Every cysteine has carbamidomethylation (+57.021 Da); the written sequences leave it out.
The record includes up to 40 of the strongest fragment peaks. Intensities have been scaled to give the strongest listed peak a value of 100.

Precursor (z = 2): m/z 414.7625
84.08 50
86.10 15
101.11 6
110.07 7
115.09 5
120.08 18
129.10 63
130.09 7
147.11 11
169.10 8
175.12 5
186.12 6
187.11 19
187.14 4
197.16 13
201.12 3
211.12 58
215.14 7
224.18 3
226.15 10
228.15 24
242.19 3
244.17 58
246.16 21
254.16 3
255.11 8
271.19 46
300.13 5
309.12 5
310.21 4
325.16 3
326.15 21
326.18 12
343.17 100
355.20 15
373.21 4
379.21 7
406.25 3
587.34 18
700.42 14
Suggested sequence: KITIEPK (near certain)
Backbone bonds with an ion: 5 of 6
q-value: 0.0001
Neutral mass: 827.510 Da
Residues whose order the peaks leave open: T3-I4
Peak annotations: 84.08 = imm(K-17), 86.10 = imm(L/I), 101.11 = a_1, 129.10 = y_1-18, 130.09 = y_1-17, 147.11 = y_1, 224.18 = b_2-18, 226.15 = y_2-18, 242.19 = b_2, 244.17 = y_2, 355.20 = y_3-18, 373.21 = y_3, 406.25 = precursor-17^2, 587.34 = y_5, 700.42 = y_6

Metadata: Sample source (organism): Prevotella intermedia ATCC 25611 = DSM 20706. Experimental condition: strain: ATCC 25611; medium: brain-heart infusion and tryptic soy broth with hemin, vitamin K and cysteine; time: 24 h growth. Proteolytic enzyme: trypsin. The mass spectrometer used for acquisition was Orbitrap Fusion Lumos.